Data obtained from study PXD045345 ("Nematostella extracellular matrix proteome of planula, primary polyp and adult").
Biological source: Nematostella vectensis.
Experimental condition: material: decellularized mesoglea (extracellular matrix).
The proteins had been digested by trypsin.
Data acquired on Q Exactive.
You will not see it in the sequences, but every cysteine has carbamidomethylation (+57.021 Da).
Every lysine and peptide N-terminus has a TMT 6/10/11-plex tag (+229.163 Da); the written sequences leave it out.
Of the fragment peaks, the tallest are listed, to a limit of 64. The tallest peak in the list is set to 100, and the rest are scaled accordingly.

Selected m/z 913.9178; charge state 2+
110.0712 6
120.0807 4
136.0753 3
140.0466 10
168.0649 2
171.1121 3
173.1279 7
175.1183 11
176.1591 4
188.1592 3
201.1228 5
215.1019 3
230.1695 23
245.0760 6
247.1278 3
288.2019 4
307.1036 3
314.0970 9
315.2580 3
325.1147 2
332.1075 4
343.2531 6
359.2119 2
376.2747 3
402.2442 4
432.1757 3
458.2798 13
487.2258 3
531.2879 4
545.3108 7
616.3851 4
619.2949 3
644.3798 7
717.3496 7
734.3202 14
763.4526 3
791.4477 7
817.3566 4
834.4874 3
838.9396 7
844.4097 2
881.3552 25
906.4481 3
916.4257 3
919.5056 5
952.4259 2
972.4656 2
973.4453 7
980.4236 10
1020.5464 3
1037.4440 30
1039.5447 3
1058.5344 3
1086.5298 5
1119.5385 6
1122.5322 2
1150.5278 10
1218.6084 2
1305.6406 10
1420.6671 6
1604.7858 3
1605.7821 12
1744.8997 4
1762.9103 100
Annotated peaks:
1037.4440,b7
881.3552,b5
230.1695,whole tag
734.3202,b4
980.4236,b6
1150.5278,b8
314.0970,internal DES-H2O
973.4453,b7-CH4SO
1086.5298,b8-CH4SO
332.1075,internal DES
817.3566,b5-CH4SO
916.4257,b6-CH4SO
619.2949,b3
247.1278,y2
359.2119,b1
1122.5322,a8
952.4259,a6
What it could be:
#1 EMEDM(ox)VGLVDESID (confidence 0.99)
Modified residues: oxidation on M5; Precursor mass error: +2.5 ppm; Intensity explained: 33%; Bonds covered: 8 of 13; Organism: Nematostella vectensis